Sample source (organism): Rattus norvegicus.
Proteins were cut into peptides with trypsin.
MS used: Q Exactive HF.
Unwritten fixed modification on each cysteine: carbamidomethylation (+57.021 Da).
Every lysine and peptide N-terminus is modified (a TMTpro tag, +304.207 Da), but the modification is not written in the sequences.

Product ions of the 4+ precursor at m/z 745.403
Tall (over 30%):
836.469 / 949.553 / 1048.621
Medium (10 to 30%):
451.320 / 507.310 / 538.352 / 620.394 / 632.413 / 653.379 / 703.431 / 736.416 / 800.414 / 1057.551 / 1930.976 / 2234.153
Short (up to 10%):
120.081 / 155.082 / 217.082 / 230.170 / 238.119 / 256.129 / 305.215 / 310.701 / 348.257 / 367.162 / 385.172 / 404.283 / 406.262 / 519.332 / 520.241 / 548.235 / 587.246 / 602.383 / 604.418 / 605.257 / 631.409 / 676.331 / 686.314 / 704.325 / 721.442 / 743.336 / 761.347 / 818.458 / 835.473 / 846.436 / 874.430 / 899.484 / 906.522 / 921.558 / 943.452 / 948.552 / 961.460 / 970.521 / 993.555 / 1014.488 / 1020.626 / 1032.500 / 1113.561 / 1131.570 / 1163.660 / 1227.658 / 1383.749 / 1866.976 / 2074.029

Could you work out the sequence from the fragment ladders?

The neutral mass calculated from the precursor m/z 745.403 and charge 4+ is 2977.583 Da.

Reading the y ions from the C-terminus, with water plus a proton (19.018) as the start:
y1 451.320: +432.302 = K(+304.21)
y2 538.352: +87.032 = S
y3 653.379: +115.027 = a gap consistent with D
y4 800.414: +147.035 = M(+15.99)
y5 899.484: +99.070 = V
y6 970.521: +71.037 = A
y7 1057.551: +87.030 = S
y9 1227.658: +170.107 = a gap that may be A + V, or G + L/I (this step gives no order)
y(n) 1383.749: +156.091 = a gap that may be R, or G + V (this step gives no order)
y(n) 1930.976: +547.227 = a gap that this step does not resolve
The whole peptide (MH+) lies 1047.61 above the last y ion, matching a gap that this step does not resolve

b series read N-terminus first; origin at a proton (1.007):
b1 406.262: +405.255 = T with the terminal +304.21
b2 507.310: +101.048 = T
b3 620.394: +113.084 = L/I
b4 721.442: +101.048 = T
b5 836.469: +115.027 = D
b6 949.553: +113.084 = L/I
b7 1048.621: +99.068 = V

Putting the steps together: TTLTDLV{547.227}{156.091}{170.107}SAVM[+15.9949]{115.027}SK. This is not a full sequence. Leu and Ile weigh the same, so both are written L.

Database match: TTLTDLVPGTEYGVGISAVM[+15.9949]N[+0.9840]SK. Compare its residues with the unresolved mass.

547.227 = PGTEY (calculated 547.228)
156.091 = GV (calculated 156.090)
170.107 = GI (calculated 170.106)
115.027 = N[+0.9840] (calculated 115.027)
The whole peptide comes to 2977.582 Da, against 2977.583 measured.

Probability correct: 99%
Labelled peaks: PG internal = 155.082, TD internal = 217.082, PGT-H2O internal = 238.119, PGT internal = 256.129, whole tag = 305.215, PGTE internal = 385.172, b1 = 406.262, y1 = 451.320, b2 = 507.310, y2 = 538.352, PGTEY internal = 548.235, b3-H2O = 602.383, PGTEYG internal = 605.257, b3 = 620.394, y3 = 653.379, b4-H2O = 703.431, b4 = 721.442, y4-CH4SO = 736.416, y4 = 800.414, b5-H2O = 818.458, b5 = 836.469, y5 = 899.484, y6-CH4SO = 906.522, a6 = 921.558, b6 = 949.553, y6 = 970.521, y7-CH4SO = 993.555, a7 = 1020.626, b7 = 1048.621, y7 = 1057.551, y9-CH4SO = 1163.660, y9 = 1227.658, y11 = 1383.749, y16-CH4SO = 1866.976, y16 = 1930.976